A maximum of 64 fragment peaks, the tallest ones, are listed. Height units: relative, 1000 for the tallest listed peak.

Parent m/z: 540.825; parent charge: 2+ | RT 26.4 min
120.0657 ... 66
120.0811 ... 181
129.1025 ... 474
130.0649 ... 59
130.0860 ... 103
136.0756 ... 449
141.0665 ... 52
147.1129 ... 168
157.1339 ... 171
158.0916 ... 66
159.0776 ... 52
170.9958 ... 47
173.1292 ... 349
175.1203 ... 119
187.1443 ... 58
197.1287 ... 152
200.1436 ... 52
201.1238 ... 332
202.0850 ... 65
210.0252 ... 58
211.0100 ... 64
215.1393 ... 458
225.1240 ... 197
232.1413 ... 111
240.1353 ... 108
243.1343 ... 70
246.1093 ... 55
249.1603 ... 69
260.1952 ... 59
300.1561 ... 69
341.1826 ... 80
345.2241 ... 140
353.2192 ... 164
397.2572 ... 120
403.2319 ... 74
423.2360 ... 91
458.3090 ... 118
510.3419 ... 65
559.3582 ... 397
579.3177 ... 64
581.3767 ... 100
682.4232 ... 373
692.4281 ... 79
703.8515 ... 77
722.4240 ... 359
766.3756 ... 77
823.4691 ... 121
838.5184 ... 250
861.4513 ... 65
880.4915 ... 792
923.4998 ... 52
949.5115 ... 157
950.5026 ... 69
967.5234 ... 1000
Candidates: {"ELGVTAIHIK": "high"}
Modifications: none
Chemical formula: C49H85N13O14
Calculated mass: 1079.6339 Da
Intensity explained: 28%
Bond coverage: 8 of 9
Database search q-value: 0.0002
Measured neutral mass: 1079.635 Da
Order taken from the database: E1-L2
Fragment matches: 147.1129: y1+, 260.1952: y2+, 397.2572: y3+, 510.3419: y4+, 581.3767: y5+, 682.4232: y6+, 838.5184: y8+, 243.1343: b2+, 300.1561: b3+, 129.1025: y1-H2O+, 130.0860: y1-NH3+, 225.1240: b2-H2O+, 215.1393: a2+, 423.2360: TAIH internal
Probably co-isolated: ISGTYTLIGR (2+, m/z 540.81): 175.1203: y1+, 201.1238: b2+, 232.1413: y2+, 345.2241: y3+, 458.3090: y4+, 559.3582: y5+, 722.4240: y6+, 823.4691: y7+, 880.4915: y8+, 967.5234: y9+

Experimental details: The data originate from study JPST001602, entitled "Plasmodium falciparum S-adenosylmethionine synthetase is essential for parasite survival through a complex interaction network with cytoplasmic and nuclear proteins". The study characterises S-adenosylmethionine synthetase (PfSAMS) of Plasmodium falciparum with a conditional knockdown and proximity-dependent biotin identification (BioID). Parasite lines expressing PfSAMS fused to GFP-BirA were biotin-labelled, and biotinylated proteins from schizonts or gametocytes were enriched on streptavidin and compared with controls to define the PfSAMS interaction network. Conditions of this sample: organism: Plasmodium falciparum; strain: NF54; extract: streptavidin pull-down of biotinylated proteins; method: nanoLC-MS/MS Orbitrap Exploris 480 DDA positive mode. Protein digestion was performed with trypsin. Fragmentation: HCD.